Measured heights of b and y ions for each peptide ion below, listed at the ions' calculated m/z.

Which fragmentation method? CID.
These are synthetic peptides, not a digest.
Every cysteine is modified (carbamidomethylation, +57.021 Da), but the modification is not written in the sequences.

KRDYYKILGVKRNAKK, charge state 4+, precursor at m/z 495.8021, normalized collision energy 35
363.6821(1) "b5++"
376.2521(2) "y10+++"
400.2303(8) "b3"
412.9082(2) "b10+++"
418.9505(2) "y11+++"
427.7296(13) "b6++"
450.7905(7) "y8++"
455.6065(3) "b11+++"
484.2716(14) "b7++"
507.3326(6) "y9++"
507.6402(5) "b12+++"
527.6594(14) "y13+++"
540.8137(5) "b8++"
563.8746(11) "y10++"
566.0016(1) "y14+++"
569.3244(3) "b9++"
612.0319(100) "b15+++"
618.8586(29) "b10++"
627.9221(5) "y11++"
709.4537(3) "y12++"
726.3569(5) "b5"
854.4519(4) "b6"

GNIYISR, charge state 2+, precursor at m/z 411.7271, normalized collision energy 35
172.0717(25) "b2"
175.1190(5) "y1"
262.1510(17) "y2"
285.1557(41) "b3"
326.1949(9) "y5++"
375.2350(48) "y3"
383.2163(4) "y6++"
448.2191(13) "b4"
538.2984(100) "y4"
561.3031(10) "b5"
648.3351(4) "b6"
651.3824(30) "y5"

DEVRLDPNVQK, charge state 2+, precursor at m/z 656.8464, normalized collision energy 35
275.1714(3) "y2"
374.2398(3) "y3"
470.2302(2) "b8++"
485.2774(2) "y8++"
500.2463(2) "b4"
519.7643(5) "b9++"
534.8116(26) "y9++"
583.7936(2) "b10++"
585.3355(92) "y5"
599.3329(14) "y10++"
613.3304(7) "b5"
728.3574(100) "b6"
939.4531(6) "b8"
1038.5215(10) "b9"
1166.5801(7) "b10"